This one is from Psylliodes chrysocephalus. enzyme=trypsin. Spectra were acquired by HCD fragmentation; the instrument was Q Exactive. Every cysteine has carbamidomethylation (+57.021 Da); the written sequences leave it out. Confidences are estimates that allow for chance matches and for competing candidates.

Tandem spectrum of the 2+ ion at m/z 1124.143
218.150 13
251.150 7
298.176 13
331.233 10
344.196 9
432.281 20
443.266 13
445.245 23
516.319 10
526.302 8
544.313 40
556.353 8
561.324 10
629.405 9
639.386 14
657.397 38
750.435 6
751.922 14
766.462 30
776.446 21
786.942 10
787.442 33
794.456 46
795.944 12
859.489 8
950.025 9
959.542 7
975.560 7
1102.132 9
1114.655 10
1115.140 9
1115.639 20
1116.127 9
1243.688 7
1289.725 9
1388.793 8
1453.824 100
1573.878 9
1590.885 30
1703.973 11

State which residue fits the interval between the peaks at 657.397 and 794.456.
The spacing comes out at 137.059. That corresponds to histidine (H), residue mass 137.059.

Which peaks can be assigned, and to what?
1453.824: y(14)
794.456: b(7)
544.313: b(5)
657.397: b(6)
787.442: b(15)++
1590.885: y(15)
766.462: a(7)
445.245: b(4)
776.446: b(7)-H2O
1115.639: precursor-H2O++ 13C
432.281: y(4)
751.922: b(14)++
639.386: b(6)-H2O
218.150: y(2)
298.176: b(3)
443.266: internal PVFV
795.944: y(15)++
1703.973: y(16)
786.942: y(15)-H2O++
561.324: y(5)
331.233: y(3)
516.319: a(5)
1114.655: y(11)
1573.878: b(15)
1289.725: b(12)
1115.140: precursor-H2O++
344.196: internal PVF
629.405: a(6)
950.025: b(18)-H2O++
526.302: b(5)-H2O
556.353: internal PVFVL
859.489: y(8)
1388.793: b(13)
1243.688: y(12)
975.560: y(18)++
251.150: internal LH

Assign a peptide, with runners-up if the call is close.
- TPVFVLHPIEGVVNALETLAK | 0.99

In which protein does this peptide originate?
Fatty acid synthase (PSYICH_LOCUS15116, A0A9P0DBQ1), residues 2127 to 2147.